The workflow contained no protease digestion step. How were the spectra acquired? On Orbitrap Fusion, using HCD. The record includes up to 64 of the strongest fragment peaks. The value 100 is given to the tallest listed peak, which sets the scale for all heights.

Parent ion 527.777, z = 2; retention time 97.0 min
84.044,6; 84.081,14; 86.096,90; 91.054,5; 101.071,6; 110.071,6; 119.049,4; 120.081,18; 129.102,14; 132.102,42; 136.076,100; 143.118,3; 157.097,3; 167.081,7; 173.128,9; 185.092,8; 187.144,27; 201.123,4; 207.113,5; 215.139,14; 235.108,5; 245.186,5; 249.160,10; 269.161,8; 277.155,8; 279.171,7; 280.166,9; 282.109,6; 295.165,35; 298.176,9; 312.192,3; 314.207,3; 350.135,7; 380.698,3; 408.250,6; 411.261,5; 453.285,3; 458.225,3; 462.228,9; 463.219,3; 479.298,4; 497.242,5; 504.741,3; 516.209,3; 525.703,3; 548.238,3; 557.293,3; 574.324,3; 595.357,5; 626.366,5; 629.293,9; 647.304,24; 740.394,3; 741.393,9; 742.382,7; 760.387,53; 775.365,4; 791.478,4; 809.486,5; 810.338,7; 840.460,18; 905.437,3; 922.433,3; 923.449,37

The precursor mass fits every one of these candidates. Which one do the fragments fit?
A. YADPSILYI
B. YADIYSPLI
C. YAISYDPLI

YADPSILYI, labeled A. b and y ions matched to peaks: 8 for A, 6 for B and 4 for C.

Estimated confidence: 99%
Annotation: {"immonium Y": 136.076, "immonium L/I": 86.096, "b7": 760.387, "y1": 132.102, "b8": 923.449, "y2": 295.165, "b6": 647.304, "PSI-H2O internal": 280.166, "PSI internal": 298.176, "b6-H2O": 629.293, "PS internal": 185.092, "y2-H2O": 277.155, "b7-H2O": 742.382, "b3": 350.135, "PS-H2O internal": 167.081, "y3": 408.250, "PSIL internal": 411.261, "b2": 235.108, "a2": 207.113, "b5-H2O": 516.209, "SIL internal": 314.207, "b8-H2O": 905.437, "PSILY internal": 574.324, "PS-CO internal": 157.097}
Likely co-fragmented peptide: SLQEVAM[+15.9949]FL (2+, m/z 527.27): b2 201.123, y2 279.171, b4 458.225, y4 497.242, b5 557.293, b7 775.365, b8 922.433